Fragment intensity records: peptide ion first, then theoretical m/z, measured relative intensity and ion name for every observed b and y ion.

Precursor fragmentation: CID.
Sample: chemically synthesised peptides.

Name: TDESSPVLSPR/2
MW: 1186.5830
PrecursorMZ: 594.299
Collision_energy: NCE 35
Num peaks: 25
175.119 14 y1+
217.082 132 b2+
272.172 150 y2+
286.182 9 y5++
334.708 10 y6++
346.124 113 b3+
359.204 538 y3+
378.224 5 y7++
421.740 1 y8++
433.157 95 b4+
472.288 170 y4+
486.261 58 y9++
520.189 244 b5+
543.775 17 y10++
571.356 29 y5+
617.241 8 b6+
668.409 999 y6+
716.310 59 b7+
755.441 282 y7+
829.394 283 b8+
842.473 304 y8+
916.426 97 b9+
971.516 206 y9+
1013.479 3 b10+
1086.543 2 y10+

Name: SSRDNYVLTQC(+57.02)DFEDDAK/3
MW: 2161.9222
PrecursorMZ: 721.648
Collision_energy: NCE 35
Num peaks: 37
218.150 78 y2+
289.127 62 y5++
331.172 42 b3+
333.177 72 y3+
362.156 76 b6++
411.691 210 b7++
420.175 99 y7++
446.199 130 b4+
448.204 229 y4+
468.233 250 b8++
500.190 353 y8++
518.757 450 b9++
560.242 154 b5+
564.219 544 y9++
577.246 335 y5+
582.786 655 b10++
662.801 736 b11++
671.285 743 y11++
723.306 6 b6+
724.315 12 y6+
793.849 233 b13++
802.351 62 y13++
822.374 767 b7+
839.342 484 y7+
858.370 225 b14++
859.372 367 y14++
915.884 273 b15++
916.886 229 y15++
935.458 655 b8+
999.372 999 y8+
1036.506 173 b9+
1127.431 320 y9+
1164.564 112 b10+
1228.479 289 y10+
1324.595 22 b11+
1341.563 86 y11+
1440.631 6 y12+

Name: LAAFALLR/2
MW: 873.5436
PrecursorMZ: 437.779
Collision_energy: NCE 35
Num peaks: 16
175.119 41 y1+
185.128 384 b2+
256.166 145 b3+
288.203 95 y2+
310.200 3 y5++
345.719 55 y6++
381.237 17 y7++
401.287 175 y3+
403.234 148 b4+
472.324 335 y4+
474.271 109 b5+
587.355 68 b6+
619.393 310 y5+
690.430 999 y6+
700.439 57 b7+
761.467 91 y7+